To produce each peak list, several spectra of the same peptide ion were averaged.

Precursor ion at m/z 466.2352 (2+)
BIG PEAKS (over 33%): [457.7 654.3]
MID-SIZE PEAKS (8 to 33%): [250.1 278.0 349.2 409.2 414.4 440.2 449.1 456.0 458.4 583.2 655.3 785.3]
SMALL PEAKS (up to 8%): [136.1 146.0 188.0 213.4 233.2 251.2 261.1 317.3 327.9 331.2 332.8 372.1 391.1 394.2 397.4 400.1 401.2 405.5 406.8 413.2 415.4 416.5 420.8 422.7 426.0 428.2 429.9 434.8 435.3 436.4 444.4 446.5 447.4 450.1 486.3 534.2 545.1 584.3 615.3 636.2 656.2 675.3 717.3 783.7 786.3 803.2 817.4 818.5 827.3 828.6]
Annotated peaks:
imm. Y: 136.1
a2: 250.1
b2-NH3: 261.1
b2: 278.0
y3: 317.3
b3-H2O: 331.2
b3: 349.2
y7++: 409.2
y4-H2O: 428.2
b4: 486.3
y5: 583.2
y5 13C: 584.3
b5: 615.3
y6-H2O: 636.2
y6: 654.3
y6 13C: 655.3
b7: 785.3
b7 13C: 786.3
y7: 817.4
Possible sequences:
1. NYAHEGLK (secure, 99%)
PTMs: none
Chemical formula: C41H62N12O13
Intensity explained: 44%
Bonds covered: 6 of 7
Protein match: N-acetylneuraminate epimerase (nanM, P39371)
Taxon: Escherichia coli

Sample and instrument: Species of origin: Escherichia coli. The fragments were produced by CID. Fragment masses are of low resolution, good to about 0.5 m/z.